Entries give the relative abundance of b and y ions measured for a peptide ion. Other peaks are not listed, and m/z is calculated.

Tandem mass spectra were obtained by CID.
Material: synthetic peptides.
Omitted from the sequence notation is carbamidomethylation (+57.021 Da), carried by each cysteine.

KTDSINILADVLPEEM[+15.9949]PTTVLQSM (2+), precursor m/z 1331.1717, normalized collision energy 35
1283.721	1.00 (b(12))
1378.623	0.74 (y(12))
1170.636	0.30 (b(11))
1491.707	0.22 (y(13))
1380.773	0.18 (b(13))
876.450	0.07 (y(8))
885.504	0.07 (b(8))
956.541	0.07 (b(9))
1071.568	0.07 (b(10))
1785.894	0.06 (b(16))
772.420	0.05 (b(7))
1152.527	0.05 (y(10))
1256.646	0.05 (b(23)++)
1638.859	0.05 (b(15))
1023.485	0.03 (y(9))
1705.802	0.03 (y(15))
1776.839	0.03 (y(16))
1889.923	0.03 (y(17))
1213.130	0.02 (b(22)++)
1509.816	0.02 (b(14))
1590.775	0.02 (y(14))
545.293	0.01 (b(5))
659.336	0.01 (b(6))
1149.101	0.01 (b(21)++)
1281.570	0.01 (y(11))

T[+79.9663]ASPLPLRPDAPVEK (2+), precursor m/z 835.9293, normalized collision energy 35
543.314	1.00 (y(5))
745.422	0.94 (y(14)++)
709.904	0.71 (y(13)++)
666.388	0.67 (y(12)++)
1128.545	0.36 (b(10))
472.277	0.17 (y(4))
755.393	0.14 (y(7))
658.341	0.13 (y(6))
1121.631	0.12 (y(10))
1199.582	0.11 (b(11))
561.319	0.10 (y(10)++)
762.877	0.07 (b(14)++)
911.495	0.05 (y(8))
916.465	0.05 (b(8))
1013.518	0.04 (b(9))
276.155	0.03 (y(2))
375.224	0.03 (y(3))
458.736	0.03 (b(8)++)
550.227	0.03 (b(5))
600.295	0.03 (b(11)++)
617.861	0.03 (y(11)++)
648.821	0.03 (b(12)++)
698.355	0.03 (b(13)++)
456.251	0.02 (y(8)++)
512.793	0.02 (y(9)++)
1024.579	0.02 (y(9))
1331.768	0.02 (y(12))
1395.703	0.02 (b(13))
1524.746	0.02 (b(14))
340.090	0.01 (b(3))
647.280	0.01 (b(6))
760.364	0.01 (b(7))

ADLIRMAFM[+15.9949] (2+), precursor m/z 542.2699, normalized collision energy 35
771.418	1.00 (b(7))
313.122	0.83 (y(2))
918.487	0.30 (b(8))
671.300	0.23 (y(5))
449.238	0.17 (y(7)++)
166.053	0.12 (y(1))
515.199	0.11 (y(4))
784.384	0.11 (y(6))
569.341	0.10 (b(5))
300.155	0.08 (b(3))
700.381	0.07 (b(6))
413.239	0.06 (b(4))
384.159	0.04 (y(3))
897.469	0.04 (y(7))
459.747	0.02 (b(8)++)
506.751	0.02 (y(8)++)

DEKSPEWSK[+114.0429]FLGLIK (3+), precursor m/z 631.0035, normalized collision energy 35
690.455	1.00 (y(6))
759.865	1.00 (b(12)++)
603.356	0.98 (y(9)++)
872.378	0.67 (b(7))
510.316	0.61 (y(8)++)
430.302	0.59 (y(4))
823.967	0.55 (y(13)++)
543.386	0.51 (y(5))
716.403	0.49 (y(11)++)
686.299	0.47 (b(6))
466.800	0.31 (y(7)++)
731.354	0.27 (b(11)++)
460.204	0.22 (b(4))
601.278	0.20 (b(9)++)
932.593	0.20 (y(7))
1019.625	0.20 (y(8))
816.407	0.18 (b(13)++)
373.281	0.16 (y(3))
260.197	0.14 (y(2))
667.877	0.12 (y(10)++)
674.812	0.10 (b(10)++)
959.411	0.10 (b(8))
245.077	0.08 (b(2))
888.488	0.08 (y(14)++)
436.693	0.06 (b(7)++)
557.257	0.06 (b(5))
345.731	0.04 (y(6)++)
480.209	0.04 (b(8)++)
1205.704	0.02 (y(9))

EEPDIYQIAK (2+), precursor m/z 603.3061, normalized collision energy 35
474.263	1.00 (y(8)++)
622.356	0.42 (y(5))
947.520	0.26 (y(8))
459.293	0.13 (y(4))
538.785	0.11 (y(9)++)
259.092	0.05 (b(2))
218.150	0.02 (y(2))
331.234	0.02 (y(3))
584.256	0.02 (b(5))
735.440	0.02 (y(6))
850.467	0.01 (y(7))